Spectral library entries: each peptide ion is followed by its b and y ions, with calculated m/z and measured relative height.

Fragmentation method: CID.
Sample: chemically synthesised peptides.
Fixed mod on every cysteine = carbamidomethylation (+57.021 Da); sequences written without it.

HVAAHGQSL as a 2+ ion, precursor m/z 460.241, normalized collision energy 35
- (219.134 9%) y2
- (237.135 15%) b2
- (258.638 2%) b5++
- (271.140 3%) y5++
- (342.177 4%) y7++
- (347.193 8%) y3
- (351.178 100%) b7++
- (379.209 8%) b4
- (394.694 62%) b8++
- (404.214 28%) y4
- (516.268 27%) b5
- (541.273 5%) y5
- (573.289 6%) b6
- (612.310 8%) y6
- (683.347 20%) y7
- (701.348 19%) b7
- (782.416 9%) y8
- (788.380 3%) b8

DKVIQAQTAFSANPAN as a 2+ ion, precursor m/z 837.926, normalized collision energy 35
- (301.151 46%) y3
- (343.198 5%) b3
- (415.194 20%) y4
- (456.282 20%) b4
- (478.264 2%) b9++
- (486.231 6%) y5
- (573.263 47%) y6
- (584.340 15%) b5
- (595.314 2%) b11++
- (630.833 3%) b12++
- (655.377 18%) b6
- (687.854 16%) b13++
- (720.331 59%) y7
- (736.381 13%) b14++
- (771.899 56%) b15++
- (780.412 3%) y15++
- (783.436 41%) b7
- (791.368 25%) y8
- (884.484 21%) b8
- (892.416 30%) y9
- (955.521 61%) b9
- (1020.474 15%) y10
- (1091.512 24%) y11
- (1102.589 89%) b10
- (1189.621 14%) b11
- (1219.570 27%) y12
- (1260.658 34%) b12
- (1332.654 14%) y13
- (1374.701 100%) b13
- (1431.723 4%) y14

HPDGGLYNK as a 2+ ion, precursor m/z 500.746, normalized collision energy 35
- (235.119 55%) b2
- (261.156 5%) y2
- (432.217 100%) y8++
- (577.273 10%) b6
- (651.346 35%) y6
- (740.336 15%) b7
- (766.373 70%) y7
- (854.379 15%) b8
- (863.426 85%) y8

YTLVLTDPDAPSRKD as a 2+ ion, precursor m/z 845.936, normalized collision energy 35
- (378.202 2%) b3
- (443.225 2%) y8++
- (477.271 7%) b4
- (505.273 1%) y4
- (590.355 7%) b5
- (602.326 11%) y5
- (607.804 3%) y11++
- (657.338 8%) y12++
- (673.363 52%) y6
- (691.403 3%) b6
- (713.880 14%) y13++
- (715.370 4%) b13++
- (764.404 6%) y14++
- (779.417 3%) b14++
- (788.390 57%) y7
- (806.429 26%) b7
- (885.442 100%) y8
- (903.482 1%) b8
- (1000.469 17%) y9
- (1018.509 9%) b9
- (1089.546 6%) b10
- (1101.517 21%) y10
- (1186.599 1%) b11
- (1214.601 19%) y11
- (1313.670 3%) y12
- (1429.732 2%) b13

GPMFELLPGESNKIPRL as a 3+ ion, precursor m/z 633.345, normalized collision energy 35
- (286.122 4%) b3
- (370.742 1%) y6++
- (385.256 5%) y3
- (414.259 3%) y7++
- (433.190 5%) b4
- (478.780 1%) y8++
- (498.340 5%) y4
- (507.291 3%) y9++
- (555.817 61%) y10++
- (562.233 11%) b5
- (612.359 42%) y11++
- (626.435 1%) y5
- (668.901 37%) y12++
- (675.317 10%) b6
- (733.422 90%) y13++
- (740.478 3%) y6
- (757.390 2%) b14++
- (788.401 18%) b7
- (805.916 3%) b15++
- (806.956 100%) y14++
- (827.510 5%) y7
- (872.477 40%) y15++
- (883.967 13%) b16++
- (885.454 2%) b8
- (1110.627 4%) y10

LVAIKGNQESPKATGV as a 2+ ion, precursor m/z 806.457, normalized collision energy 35
- (284.197 24%) b3
- (394.711 1%) y8++
- (397.281 15%) b4
- (412.753 2%) b8++
- (475.287 7%) y5
- (520.790 2%) b10++
- (525.376 5%) b5
- (569.317 2%) b11++
- (572.340 58%) y6
- (582.397 9%) b6
- (608.320 21%) y12++
- (633.364 9%) b12++
- (659.372 44%) y7
- (664.862 26%) y13++
- (668.883 47%) b13++
- (696.440 10%) b7
- (700.381 61%) y14++
- (719.407 37%) b14++
- (747.917 15%) b15++
- (749.915 9%) y15++
- (788.415 42%) y8
- (824.499 8%) b8
- (916.473 4%) y9
- (953.541 27%) b9
- (1030.516 11%) y10
- (1040.573 46%) b10
- (1087.538 100%) y11
- (1137.626 4%) b11
- (1215.633 35%) y12
- (1265.721 10%) b12
- (1328.717 6%) y13
- (1336.758 1%) b13
- (1399.754 8%) y14

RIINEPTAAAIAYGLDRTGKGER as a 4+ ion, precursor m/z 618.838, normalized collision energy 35
- (245.143 1%) y4++
- (270.192 1%) b2
- (313.685 1%) b5++
- (324.177 1%) y6++
- (361.183 2%) y3
- (362.211 2%) b6++
- (383.277 4%) b3
- (402.228 13%) y7++
- (412.735 7%) b7++
- (417.886 4%) y11+++
- (441.565 3%) y12+++
- (448.253 6%) b8++
- (459.741 9%) y8++
- (479.260 10%) y13+++
- (483.772 16%) b9++
- (489.278 2%) y4
- (497.319 9%) b4
- (502.939 9%) y14+++
- (516.283 10%) y9++
- (519.291 47%) b10++
- (526.618 8%) y15+++
- (544.794 23%) y10++
- (546.299 6%) y5
- (550.297 13%) y16+++
- (575.833 19%) b11++
- (583.980 4%) y17+++
- (609.336 7%) b17+++
- (626.362 75%) b5
- (643.018 2%) b18+++
- (647.347 3%) y6
- (659.345 3%) y19+++
- (661.844 94%) y12++
- (692.883 7%) b13++
- (697.359 6%) y20+++
- (704.724 3%) b20+++
- (718.386 100%) y13++
- (721.394 6%) b14++
- (723.415 5%) b6
- (753.905 70%) y14++
- (766.745 1%) b22+++
- (772.748 3%) y22+++
- (777.936 3%) b15++
- (789.423 56%) y15++
- (803.448 8%) y7
- (824.462 28%) b7
- (835.449 9%) b16++
- (875.466 13%) y17++
- (895.500 7%) b8
- (913.500 1%) b17++
- (918.475 1%) y8
- (923.992 13%) y18++
- (964.023 1%) b18++
- (966.537 5%) b9
- (992.534 1%) b19++
- (1037.574 13%) b10
- (1045.535 1%) y20++
- (1150.658 1%) b11

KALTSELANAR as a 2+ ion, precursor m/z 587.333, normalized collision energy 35
- (175.119 6%) y1
- (200.139 6%) b2
- (272.664 6%) y5++
- (313.223 6%) b3
- (360.199 11%) y3
- (414.271 11%) b4
- (431.236 33%) y4
- (487.767 33%) y9++
- (501.303 72%) b5
- (523.285 11%) y10++
- (544.320 67%) y5
- (630.346 11%) b6
- (673.363 28%) y6
- (743.430 11%) b7
- (760.395 100%) y7
- (814.467 11%) b8
- (861.442 67%) y8
- (928.510 6%) b9
- (974.527 56%) y9
- (1045.564 44%) y10

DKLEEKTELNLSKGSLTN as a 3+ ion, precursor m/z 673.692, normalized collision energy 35
- (234.108 6%) y2
- (243.632 2%) b4++
- (244.129 8%) b2
- (347.193 2%) y3
- (357.213 8%) b3
- (372.200 1%) b6++
- (422.724 1%) b7++
- (486.256 9%) b4
- (487.245 7%) b8++
- (491.246 3%) y5
- (523.796 2%) y10++
- (543.787 11%) b9++
- (588.317 2%) y11++
- (600.809 10%) b10++
- (615.298 21%) b5
- (619.341 10%) y6
- (638.841 5%) y12++
- (657.351 25%) b11++
- (700.867 4%) b12++
- (702.888 6%) y13++
- (706.373 47%) y7
- (743.393 7%) b6
- (764.914 8%) b13++
- (767.410 22%) y14++
- (793.425 4%) b14++
- (819.457 21%) y8
- (831.931 45%) y15++
- (836.941 10%) b15++
- (844.441 6%) b7
- (888.473 100%) y16++
- (893.483 44%) b16++
- (933.500 18%) y9
- (944.007 87%) b17++
- (973.484 5%) b8
- (1046.584 5%) y10
- (1086.568 7%) b9
- (1200.611 2%) b10
- (1276.674 2%) y12
- (1313.695 2%) b11
- (1400.727 1%) b12

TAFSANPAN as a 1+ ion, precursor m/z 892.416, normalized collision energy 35
- (301.151 17%) y3
- (407.193 2%) b4
- (415.194 44%) y4
- (478.230 4%) b5
- (486.231 7%) y5
- (573.263 20%) y6
- (592.273 100%) b6
- (689.325 14%) b7
- (720.331 54%) y7
- (760.362 83%) b8

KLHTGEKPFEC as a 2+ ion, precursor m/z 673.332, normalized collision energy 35
- (242.186 7%) b2
- (308.091 6%) y2
- (379.245 14%) b3
- (405.179 1%) y6++
- (446.256 1%) b8++
- (455.159 6%) y3
- (480.293 9%) b4
- (484.213 3%) y8++
- (537.314 4%) b5
- (552.212 100%) y4
- (584.311 81%) b10++
- (609.285 36%) y10++
- (666.357 14%) b6
- (680.307 6%) y5
- (794.452 54%) b7
- (809.350 6%) y6
- (866.371 33%) y7
- (891.505 10%) b8
- (967.419 43%) y8
- (1038.573 16%) b9
- (1104.478 20%) y9
- (1167.616 17%) b10
- (1217.562 9%) y10

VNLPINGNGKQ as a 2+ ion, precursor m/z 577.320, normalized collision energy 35
- (214.119 23%) b2
- (327.203 19%) b3
- (332.193 3%) y3
- (414.222 10%) y8++
- (424.255 3%) b4
- (446.236 6%) y4
- (470.764 26%) y9++
- (503.257 13%) y5
- (504.285 100%) b10++
- (527.786 6%) y10++
- (537.340 10%) b5
- (617.300 13%) y6
- (651.382 6%) b6
- (822.447 6%) b8
- (827.437 65%) y8
- (879.468 3%) b9
- (940.521 10%) y9
- (1007.563 39%) b10

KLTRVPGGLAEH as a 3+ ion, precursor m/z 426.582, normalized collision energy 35
- (156.077 22%) y1
- (242.186 2%) b2
- (285.119 2%) y2
- (299.705 2%) b5++
- (340.672 8%) y7++
- (348.232 2%) b6++
- (356.156 2%) y3
- (376.742 1%) b7++
- (461.795 2%) b9++
- (468.257 3%) y9++
- (497.314 4%) b10++
- (518.780 50%) y10++
- (526.262 4%) y5
- (561.835 27%) b11++
- (575.322 100%) y11++
- (583.283 3%) y6
- (598.404 2%) b5
- (680.336 5%) y7